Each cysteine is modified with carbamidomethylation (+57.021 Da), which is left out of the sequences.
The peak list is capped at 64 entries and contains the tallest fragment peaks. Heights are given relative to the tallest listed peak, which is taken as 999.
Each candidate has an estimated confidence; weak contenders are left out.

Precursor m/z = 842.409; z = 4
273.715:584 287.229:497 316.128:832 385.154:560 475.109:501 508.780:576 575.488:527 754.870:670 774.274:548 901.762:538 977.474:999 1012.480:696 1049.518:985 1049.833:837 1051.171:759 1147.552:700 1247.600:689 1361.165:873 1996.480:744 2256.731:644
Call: unknown
Measured neutral mass: 3365.607 Da

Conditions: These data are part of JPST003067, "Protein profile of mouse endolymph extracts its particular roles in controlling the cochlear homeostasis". Source species: Mus musculus. Experimental condition: strain: C57BL/6J. Enzyme used for proteolysis: trypsin. The peptides were measured on Q Exactive.